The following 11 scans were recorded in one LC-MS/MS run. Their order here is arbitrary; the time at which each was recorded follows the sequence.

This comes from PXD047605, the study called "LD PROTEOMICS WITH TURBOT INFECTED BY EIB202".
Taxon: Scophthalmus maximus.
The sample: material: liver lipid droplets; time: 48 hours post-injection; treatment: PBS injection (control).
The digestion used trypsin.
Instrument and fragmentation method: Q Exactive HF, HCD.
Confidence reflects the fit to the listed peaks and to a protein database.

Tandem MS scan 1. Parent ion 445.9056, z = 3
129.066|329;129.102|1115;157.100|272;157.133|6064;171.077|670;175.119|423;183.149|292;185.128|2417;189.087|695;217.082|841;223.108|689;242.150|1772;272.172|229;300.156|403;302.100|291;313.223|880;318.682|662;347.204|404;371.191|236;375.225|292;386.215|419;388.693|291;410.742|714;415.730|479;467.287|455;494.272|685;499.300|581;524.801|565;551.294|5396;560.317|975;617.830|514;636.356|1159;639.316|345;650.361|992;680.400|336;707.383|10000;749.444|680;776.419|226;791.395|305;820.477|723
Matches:
1) TDADIALHINPR (confidence 99%)
Fragment matches:
y1+ 175.12
y2+ 272.17
y3+ 386.22
y4+ 499.30
y5+ 636.36
y5++ 318.68
y6+ 749.44
y6++ 375.23
y7+ 820.48
y7++ 410.74
y8++ 467.29
y9++ 524.80
y10++ 560.32
y11++ 617.83
b2+ 217.08
a2+ 189.09
internal ADI 300.16
internal DAD 302.10
internal ADIA 371.19
Another precursor seems to contribute: AIGVGFATR (2+), giving b2+ 185.13, b3+ 242.15, y3+ 347.20, y4+ 494.27, y5+ 551.29, y6+ 650.36, y7+ 707.38
Elution time: 26.7 minutes

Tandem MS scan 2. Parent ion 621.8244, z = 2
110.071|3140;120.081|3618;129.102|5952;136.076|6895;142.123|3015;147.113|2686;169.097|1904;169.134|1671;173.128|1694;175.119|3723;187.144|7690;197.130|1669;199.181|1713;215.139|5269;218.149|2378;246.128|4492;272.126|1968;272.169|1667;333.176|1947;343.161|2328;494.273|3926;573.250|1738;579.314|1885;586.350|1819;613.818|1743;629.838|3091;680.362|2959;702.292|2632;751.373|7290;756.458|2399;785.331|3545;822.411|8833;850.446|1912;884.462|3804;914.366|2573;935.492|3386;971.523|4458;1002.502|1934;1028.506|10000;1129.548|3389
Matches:
1) LTGSGFTFVDAK (confidence 99%)
Fragment matches:
y1+ 147.11
y2+ 218.15
y3+ 333.18
y5+ 579.31
y6+ 680.36
y8+ 884.46
y10+ 1028.51
y11+ 1129.55
b2+ 215.14
y1-H2O+ 129.10
b2-H2O+ 197.13
a2+ 187.14
F immonium 120.08
Elution time: 38.6 minutes

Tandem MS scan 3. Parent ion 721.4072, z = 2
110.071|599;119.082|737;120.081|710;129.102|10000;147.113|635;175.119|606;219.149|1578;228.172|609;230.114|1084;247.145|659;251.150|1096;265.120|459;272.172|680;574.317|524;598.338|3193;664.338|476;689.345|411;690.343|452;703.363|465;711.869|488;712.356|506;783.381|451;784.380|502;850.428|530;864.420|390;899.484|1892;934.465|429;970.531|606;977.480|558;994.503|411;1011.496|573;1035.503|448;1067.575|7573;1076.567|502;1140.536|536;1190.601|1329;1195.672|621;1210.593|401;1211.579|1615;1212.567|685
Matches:
1) FVKPAPIDQEVAK (confidence 99%)
Fragment matches:
y1+ 147.11
y5+ 574.32
y6+ 689.35
y8+ 899.48
y9+ 970.53
y10+ 1067.58
y11+ 1195.67
y11++ 598.34
b2+ 247.15
y1-H2O+ 129.10
a2+ 219.15
F immonium 120.08
Elution time: 19.3 minutes

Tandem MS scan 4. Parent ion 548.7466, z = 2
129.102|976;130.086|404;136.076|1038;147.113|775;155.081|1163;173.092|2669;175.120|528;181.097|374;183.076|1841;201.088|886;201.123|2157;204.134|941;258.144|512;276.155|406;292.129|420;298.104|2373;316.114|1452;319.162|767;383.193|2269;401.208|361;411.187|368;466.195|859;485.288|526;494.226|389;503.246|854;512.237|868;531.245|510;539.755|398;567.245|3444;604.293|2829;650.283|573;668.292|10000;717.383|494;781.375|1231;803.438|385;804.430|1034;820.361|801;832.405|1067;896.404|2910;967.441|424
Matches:
1) EADITTM[Oxidation]DGK (confidence 99%)
Fragment matches:
y1+ 147.11
y2+ 204.13
y3+ 319.16
y4+ 466.20
y5+ 567.25
y6+ 668.29
y7+ 781.38
y8+ 896.40
y9+ 967.44
b2+ 201.09
b3+ 316.11
y1-H2O+ 129.10
y1-NH3+ 130.09
y5-CH4SO+ 503.25
y6-CH4SO+ 604.29
y6-H2O+ 650.28
y7-CH4SO+ 717.38
y8-CH4SO+ 832.41
b2-H2O+ 183.08
b3-H2O+ 298.10
b4-H2O+ 411.19
b5-H2O+ 512.24
a2+ 173.09
Elution time: 5.7 minutes

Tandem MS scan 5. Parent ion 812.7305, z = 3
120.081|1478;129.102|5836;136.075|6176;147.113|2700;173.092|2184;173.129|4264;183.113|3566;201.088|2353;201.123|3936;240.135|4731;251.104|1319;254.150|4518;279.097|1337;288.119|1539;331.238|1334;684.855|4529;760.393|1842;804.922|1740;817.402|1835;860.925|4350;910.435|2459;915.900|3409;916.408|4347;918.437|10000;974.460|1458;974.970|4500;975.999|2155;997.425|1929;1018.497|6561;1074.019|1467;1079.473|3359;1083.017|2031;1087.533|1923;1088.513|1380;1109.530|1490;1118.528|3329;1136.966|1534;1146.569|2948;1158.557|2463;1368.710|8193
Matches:
1) VTAESLDSDTTGLHVTEYADALK (confidence 99%)
Fragment matches:
y1+ 147.11
y3+ 331.24
y8+ 910.44
y10+ 1146.57
y15++ 817.40
y16++ 860.93
y17++ 918.44
y18++ 974.97
y19++ 1018.50
y20++ 1083.02
y21++ 1118.53
b2+ 201.12
y1-H2O+ 129.10
y20-H2O++ 1074.02
y21-H2O++ 1109.53
b2-H2O+ 183.11
b3-H2O+ 254.15
a2+ 173.13
internal TA 173.09
internal AE 201.09
internal AES 288.12
Y immonium 136.08
Elution time: 47.3 minutes

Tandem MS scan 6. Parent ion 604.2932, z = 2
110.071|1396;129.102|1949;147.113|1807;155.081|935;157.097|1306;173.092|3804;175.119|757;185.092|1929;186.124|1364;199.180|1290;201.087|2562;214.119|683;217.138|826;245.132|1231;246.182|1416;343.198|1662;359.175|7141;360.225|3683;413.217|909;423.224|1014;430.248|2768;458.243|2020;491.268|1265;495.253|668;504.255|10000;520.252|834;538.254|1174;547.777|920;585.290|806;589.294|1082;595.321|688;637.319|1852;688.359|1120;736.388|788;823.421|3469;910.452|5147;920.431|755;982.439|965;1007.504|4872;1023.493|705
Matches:
1) AEPSSVVDFEK (confidence 99%)
Fragment matches:
y1+ 147.11
y3+ 423.22
y4+ 538.25
y5+ 637.32
y6+ 736.39
y7+ 823.42
y8+ 910.45
y9+ 1007.50
y9++ 504.26
b2+ 201.09
y1-H2O+ 129.10
y9-H2O++ 495.25
a2+ 173.09
internal PS-CO 157.10
internal PS 185.09
internal PSSVVD 585.29
Elution time: 24.7 minutes

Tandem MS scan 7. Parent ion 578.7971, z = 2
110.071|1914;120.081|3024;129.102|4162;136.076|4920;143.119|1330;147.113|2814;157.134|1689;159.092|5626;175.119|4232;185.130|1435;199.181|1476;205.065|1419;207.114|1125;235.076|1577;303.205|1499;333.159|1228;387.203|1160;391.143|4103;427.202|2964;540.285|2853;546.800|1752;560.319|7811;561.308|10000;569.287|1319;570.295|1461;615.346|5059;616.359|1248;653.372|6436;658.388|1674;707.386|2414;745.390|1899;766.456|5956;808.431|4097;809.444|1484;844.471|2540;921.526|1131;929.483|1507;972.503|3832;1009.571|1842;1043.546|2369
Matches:
1) M[Oxidation]GWILIHDR (confidence 90%)
Fragment matches:
y1+ 175.12
y3+ 427.20
y4+ 540.29
y5+ 653.37
y6+ 766.46
y8+ 1009.57
b2+ 205.07
b3+ 391.14
parent-CH4SO++ 546.80
parent-NH3++ 570.30
H immonium 110.07
W immonium 159.09
Elution time: 32.2 minutes

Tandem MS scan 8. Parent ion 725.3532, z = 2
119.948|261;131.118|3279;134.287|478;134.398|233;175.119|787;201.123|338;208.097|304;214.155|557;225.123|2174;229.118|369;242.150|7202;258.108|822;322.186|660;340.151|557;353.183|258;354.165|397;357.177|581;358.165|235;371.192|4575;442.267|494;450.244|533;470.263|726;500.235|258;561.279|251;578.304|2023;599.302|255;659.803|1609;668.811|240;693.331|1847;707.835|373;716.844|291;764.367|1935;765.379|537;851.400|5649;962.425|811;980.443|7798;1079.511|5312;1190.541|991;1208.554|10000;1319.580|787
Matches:
1) LQEVESADQQFR (confidence 99%)
Fragment matches:
y1+ 175.12
y2+ 322.19
y3+ 450.24
y4+ 578.30
y5+ 693.33
y6+ 764.37
y7+ 851.40
y8+ 980.44
y9+ 1079.51
y10+ 1208.55
y11++ 668.81
b2+ 242.15
b3+ 371.19
b4+ 470.26
b5+ 599.30
y4-NH3+ 561.28
y8-H2O+ 962.43
y10-H2O+ 1190.54
y11-NH3+ 1319.58
y11-H2O++ 659.80
b2-NH3+ 225.12
b3-H2O+ 353.18
b3-NH3+ 354.17
a2+ 214.16
a4+ 442.27
parent-NH3++ 716.84
internal EV-CO 201.12
internal EV 229.12
internal QE 258.11
internal QEV 357.18
Elution time: 17.1 minutes

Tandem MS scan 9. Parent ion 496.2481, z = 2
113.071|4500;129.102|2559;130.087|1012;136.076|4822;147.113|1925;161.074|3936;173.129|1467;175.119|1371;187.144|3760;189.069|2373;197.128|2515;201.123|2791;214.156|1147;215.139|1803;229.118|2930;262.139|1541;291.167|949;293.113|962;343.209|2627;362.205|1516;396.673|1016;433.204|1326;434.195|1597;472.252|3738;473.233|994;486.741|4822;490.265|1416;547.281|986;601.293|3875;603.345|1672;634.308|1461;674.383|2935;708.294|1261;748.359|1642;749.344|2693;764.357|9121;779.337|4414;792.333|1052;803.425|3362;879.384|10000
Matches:
1) GMEALQASGK (confidence 99%)
Fragment matches:
y1+ 147.11
y3+ 291.17
y4+ 362.21
y5+ 490.27
y6+ 603.35
y7+ 674.38
y8+ 803.43
b2+ 189.07
y1-H2O+ 129.10
y1-NH3+ 130.09
y5-H2O+ 472.25
y5-NH3+ 473.23
a2+ 161.07
Elution time: 10.2 minutes

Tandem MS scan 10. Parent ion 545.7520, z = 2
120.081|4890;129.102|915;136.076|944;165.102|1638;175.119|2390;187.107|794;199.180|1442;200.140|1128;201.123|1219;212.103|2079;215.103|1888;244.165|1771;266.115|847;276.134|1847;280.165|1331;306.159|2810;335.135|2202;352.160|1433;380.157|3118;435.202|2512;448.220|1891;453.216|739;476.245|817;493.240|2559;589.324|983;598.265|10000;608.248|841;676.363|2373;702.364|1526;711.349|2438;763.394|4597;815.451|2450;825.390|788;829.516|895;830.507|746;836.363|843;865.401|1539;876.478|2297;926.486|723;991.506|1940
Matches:
1) [Gln->pyro-Glu]-QGPNIYEMR (confidence 99%)
Fragment matches:
y1+ 175.12
y2+ 306.16
y3+ 435.20
y4+ 598.27
y5+ 711.35
y6+ 825.39
b3+ 266.12
b4+ 380.16
b5+ 493.24
y7-NH3++ 453.22
a4+ 352.16
Y immonium 136.08
Elution time: 35.6 minutes

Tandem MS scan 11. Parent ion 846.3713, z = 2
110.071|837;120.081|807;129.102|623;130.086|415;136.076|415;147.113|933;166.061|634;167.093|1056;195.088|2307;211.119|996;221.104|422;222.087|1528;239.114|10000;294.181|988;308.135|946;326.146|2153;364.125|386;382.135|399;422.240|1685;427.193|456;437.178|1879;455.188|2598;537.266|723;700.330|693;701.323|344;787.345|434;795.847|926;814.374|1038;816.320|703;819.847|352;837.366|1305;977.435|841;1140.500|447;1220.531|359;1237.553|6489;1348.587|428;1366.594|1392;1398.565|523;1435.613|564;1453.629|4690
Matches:
1) THSEPYYNYDGAFK (confidence 99%)
Fragment matches:
y1+ 147.11
y2+ 294.18
y4+ 422.24
y5+ 537.27
y6+ 700.33
y7+ 814.37
y8+ 977.44
y9+ 1140.50
y10+ 1237.55
y11+ 1366.59
y12+ 1453.63
y13++ 795.85
b2+ 239.11
b3+ 326.15
b4+ 455.19
b12+ 1398.57
y1-H2O+ 129.10
y1-NH3+ 130.09
y10-NH3+ 1220.53
y11-H2O+ 1348.59
y12-H2O+ 1435.61
b2-H2O+ 221.10
b3-H2O+ 308.14
b4-H2O+ 437.18
a2+ 211.12
a4+ 427.19
parent-H2O++ 837.37
internal PYYNYD 816.32
H immonium 110.07
F immonium 120.08
Y immonium 136.08
Elution time: 21.6 minutes